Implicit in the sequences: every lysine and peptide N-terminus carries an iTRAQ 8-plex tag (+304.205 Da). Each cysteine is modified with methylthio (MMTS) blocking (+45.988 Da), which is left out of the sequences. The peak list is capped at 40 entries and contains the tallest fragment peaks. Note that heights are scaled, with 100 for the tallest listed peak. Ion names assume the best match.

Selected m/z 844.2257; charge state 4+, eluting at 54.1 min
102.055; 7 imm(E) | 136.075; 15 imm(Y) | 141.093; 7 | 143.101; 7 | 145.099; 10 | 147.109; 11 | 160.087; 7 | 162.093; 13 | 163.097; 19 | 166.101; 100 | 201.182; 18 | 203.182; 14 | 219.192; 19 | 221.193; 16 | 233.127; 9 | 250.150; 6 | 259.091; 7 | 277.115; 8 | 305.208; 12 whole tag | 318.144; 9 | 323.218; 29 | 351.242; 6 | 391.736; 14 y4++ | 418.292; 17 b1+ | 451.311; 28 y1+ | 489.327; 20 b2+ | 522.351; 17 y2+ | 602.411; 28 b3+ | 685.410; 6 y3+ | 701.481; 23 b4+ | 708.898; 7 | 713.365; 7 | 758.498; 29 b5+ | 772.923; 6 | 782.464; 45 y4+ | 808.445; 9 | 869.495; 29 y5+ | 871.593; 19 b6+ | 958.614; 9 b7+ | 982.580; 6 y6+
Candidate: LALVGISSENQQAASVASFTLLSPYAK (0.99)
PTMs: only the fixed ones; Precursor mass error: -0.5 ppm; Intensity explained: 48%; Cleavages seen: 13 of 26; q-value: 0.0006; Precursor neutral mass: 3372.874 Da; Order taken from the database: S8-L21

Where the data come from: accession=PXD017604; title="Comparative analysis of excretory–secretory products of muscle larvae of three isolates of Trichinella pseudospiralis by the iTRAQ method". Material from Trichinella pseudospiralis was analysed. Conditions of this sample: material: excretory-secretory products of muscle larvae; time: muscle larva stage; isolates mixed: USA, Australia, Russia (2 channels each). The digest was prepared with trypsin. Data acquired on Q Exactive.